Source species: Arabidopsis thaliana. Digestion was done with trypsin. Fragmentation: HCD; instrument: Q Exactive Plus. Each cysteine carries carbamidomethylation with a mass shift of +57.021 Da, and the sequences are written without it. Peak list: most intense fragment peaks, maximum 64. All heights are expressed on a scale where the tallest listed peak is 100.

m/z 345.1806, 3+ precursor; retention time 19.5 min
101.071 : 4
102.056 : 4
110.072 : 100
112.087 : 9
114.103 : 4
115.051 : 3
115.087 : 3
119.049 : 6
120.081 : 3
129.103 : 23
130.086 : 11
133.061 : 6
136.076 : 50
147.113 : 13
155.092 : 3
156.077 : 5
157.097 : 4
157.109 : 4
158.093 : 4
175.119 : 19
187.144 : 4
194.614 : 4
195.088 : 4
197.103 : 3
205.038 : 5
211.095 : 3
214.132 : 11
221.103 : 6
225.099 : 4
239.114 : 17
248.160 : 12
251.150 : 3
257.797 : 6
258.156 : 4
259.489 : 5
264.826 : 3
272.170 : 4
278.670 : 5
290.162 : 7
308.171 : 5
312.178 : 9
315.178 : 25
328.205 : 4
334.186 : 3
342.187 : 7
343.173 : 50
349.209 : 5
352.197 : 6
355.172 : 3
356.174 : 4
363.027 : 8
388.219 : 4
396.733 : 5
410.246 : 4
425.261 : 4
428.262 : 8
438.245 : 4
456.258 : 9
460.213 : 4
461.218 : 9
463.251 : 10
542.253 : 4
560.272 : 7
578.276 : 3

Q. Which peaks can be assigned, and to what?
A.
y(1) +K	147.113
y(2) +T	248.160
y(3) +T	349.209
y(5) +GG	463.251
y(6) +D	578.276
b(2) +RG	214.132
b(3) +E	343.173
b(4) +I	456.258
y(1)-H2O	129.103
y(1)-NH3	130.086
y(4)-H2O	388.219
y(4)-H2O(2+)	194.614
y(6)-H2O	560.272
b(2)-NH3	197.103
b(4)-H2O	438.245
a(3)	315.178
a(4)	428.262
immonium E	102.056
immonium R-NH3	112.087

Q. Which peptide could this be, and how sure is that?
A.
1) RGEIDGGTTK, probability 0.99

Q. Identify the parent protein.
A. Receptor-like protein kinase FERONIA (FER, Q9SCZ4), residues 552 to 561; the same sequence is also encoded elsewhere (other genes: 4).